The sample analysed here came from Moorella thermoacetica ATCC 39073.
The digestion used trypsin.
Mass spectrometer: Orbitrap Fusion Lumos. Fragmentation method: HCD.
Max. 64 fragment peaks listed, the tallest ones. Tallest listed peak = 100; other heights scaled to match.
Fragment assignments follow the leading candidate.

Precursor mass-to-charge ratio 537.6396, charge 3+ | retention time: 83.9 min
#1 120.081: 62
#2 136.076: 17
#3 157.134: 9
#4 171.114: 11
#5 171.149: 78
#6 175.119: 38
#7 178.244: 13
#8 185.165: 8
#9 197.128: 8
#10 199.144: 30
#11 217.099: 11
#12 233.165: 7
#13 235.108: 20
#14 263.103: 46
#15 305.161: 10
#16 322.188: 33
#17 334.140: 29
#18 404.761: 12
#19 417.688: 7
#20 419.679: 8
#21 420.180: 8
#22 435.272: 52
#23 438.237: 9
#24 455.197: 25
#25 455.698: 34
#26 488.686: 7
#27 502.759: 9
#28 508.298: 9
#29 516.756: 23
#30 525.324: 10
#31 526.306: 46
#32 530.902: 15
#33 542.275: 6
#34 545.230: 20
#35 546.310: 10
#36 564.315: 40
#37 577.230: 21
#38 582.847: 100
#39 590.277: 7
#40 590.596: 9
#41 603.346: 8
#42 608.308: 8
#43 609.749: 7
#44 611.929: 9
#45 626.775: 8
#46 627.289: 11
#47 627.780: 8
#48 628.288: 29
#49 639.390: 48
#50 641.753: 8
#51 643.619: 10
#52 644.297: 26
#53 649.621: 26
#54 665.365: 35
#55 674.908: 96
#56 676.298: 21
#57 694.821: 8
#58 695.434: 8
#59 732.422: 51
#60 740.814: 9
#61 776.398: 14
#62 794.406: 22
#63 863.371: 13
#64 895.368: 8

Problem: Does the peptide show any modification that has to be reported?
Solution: None to report.

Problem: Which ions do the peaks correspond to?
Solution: 120.081 = Imm-F | 171.114 = LG internal | 175.119 = y1 | 235.108 = a2 | 263.103 = b2 | 334.140 = b3 | 404.761 = y7^2+ | 508.298 = y4-NH3 | 525.324 = y4 | 526.306 = y9^2+ | 582.847 = y10^2+ | 639.390 = y11^2+ | 674.908 = y12^2+ | 695.434 = y6 | 732.422 = y13^2+

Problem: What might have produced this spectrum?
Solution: FDALLNELGIPRPR
How sure: 99%